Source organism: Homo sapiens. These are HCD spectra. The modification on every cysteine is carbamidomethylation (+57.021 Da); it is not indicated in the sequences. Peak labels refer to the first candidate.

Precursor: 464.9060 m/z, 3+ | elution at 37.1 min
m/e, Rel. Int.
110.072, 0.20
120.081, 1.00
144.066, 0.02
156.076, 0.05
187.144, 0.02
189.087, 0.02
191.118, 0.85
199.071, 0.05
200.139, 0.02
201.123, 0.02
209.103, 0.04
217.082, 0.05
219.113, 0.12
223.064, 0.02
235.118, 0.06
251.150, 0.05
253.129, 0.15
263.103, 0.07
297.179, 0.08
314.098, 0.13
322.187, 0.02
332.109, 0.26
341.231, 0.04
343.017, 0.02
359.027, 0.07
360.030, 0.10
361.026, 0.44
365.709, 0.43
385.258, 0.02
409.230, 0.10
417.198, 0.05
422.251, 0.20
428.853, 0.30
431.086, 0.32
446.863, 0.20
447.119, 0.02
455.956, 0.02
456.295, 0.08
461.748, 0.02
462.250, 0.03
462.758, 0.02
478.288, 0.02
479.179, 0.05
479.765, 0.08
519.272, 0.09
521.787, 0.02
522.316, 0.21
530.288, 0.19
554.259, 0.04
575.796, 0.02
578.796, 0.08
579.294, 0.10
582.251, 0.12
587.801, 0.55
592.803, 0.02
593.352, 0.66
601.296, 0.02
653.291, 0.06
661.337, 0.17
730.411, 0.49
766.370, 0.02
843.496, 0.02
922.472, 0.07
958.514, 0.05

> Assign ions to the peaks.
y1	156.08
y2	253.13
y3	409.23
y4	522.32
y5	593.35
y5^2	297.18
y6	730.41
y6^2	365.71
y7	843.50
y7^2	422.25
y8	958.51
y8^2	479.77
y9^2	530.29
y10^2	587.80
y11^2	661.34
b2	219.11
y2-H2O	235.12
y10-H2O^2	578.80
y10-NH3^2	579.29
a2	191.12
int. DT-CO	189.09
int. DT-H2O	199.07
int. HA	209.10
int. DT	217.08
int. IH	251.15
int. FD	263.10
int. DTD-H2O	314.10
int. IHA	322.19
int. DTD	332.11
int. ALR	341.23
int. HALR	478.29
int. FDTD	479.18
immonium H	110.07
immonium F	120.08

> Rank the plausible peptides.
AFDTDIHALRPH
Reliability: 0.99

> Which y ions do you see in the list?
y1, y2, y3, y4, y5, y6, y7, y8, y9, y10 and y11.

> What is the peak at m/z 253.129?
The peak at m/z 253.129 is the ion y2, which here means the last 2 residues (PH), charge 1+.